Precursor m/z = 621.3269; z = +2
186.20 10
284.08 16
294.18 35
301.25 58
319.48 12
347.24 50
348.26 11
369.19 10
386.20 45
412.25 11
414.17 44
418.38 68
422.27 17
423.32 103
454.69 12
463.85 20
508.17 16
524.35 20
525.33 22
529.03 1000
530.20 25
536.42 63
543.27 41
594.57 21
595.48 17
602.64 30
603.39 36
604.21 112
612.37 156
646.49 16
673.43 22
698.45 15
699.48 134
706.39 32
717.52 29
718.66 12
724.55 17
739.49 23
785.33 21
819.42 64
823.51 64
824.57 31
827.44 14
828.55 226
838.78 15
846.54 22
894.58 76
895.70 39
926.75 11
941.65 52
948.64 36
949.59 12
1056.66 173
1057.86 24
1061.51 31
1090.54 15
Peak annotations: {"y_2": 294.18, "b_3": 301.25, "a_4": 386.20, "b_4": 414.17, "y_3": 423.32, "b_5-H2O": 525.33, "y_8^2+": 529.03, "y_4": 536.42, "b_5": 543.27, "prec-H2O^2+": 612.37, "y_5": 699.48, "b_6": 706.39, "b_7": 819.42, "y_6": 828.55, "y_7": 941.65, "b_8": 948.64, "b_8 isotope": 949.59, "y_8": 1056.66, "b_9": 1061.51}
Leading candidate: GQDIEYIEIR[Label:13C(6)]
P(correct): 0.99
PTMs: a heavy SILAC label on R10; Intensity explained: 70%; Cleavages seen: 8 of 9; Taxon: Homo sapiens; Order taken from the database: G1-Q2

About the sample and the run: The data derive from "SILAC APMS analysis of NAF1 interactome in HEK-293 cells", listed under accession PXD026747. The sample analysed here came from Homo sapiens. Recorded for this sample: strain: Flp-In T-REx 293; material: cells; time: 3 h induction. enzyme=trypsin. The mass spectrometer used for acquisition was LTQ Orbitrap Elite. Fragment tolerance: 0.5 m/z.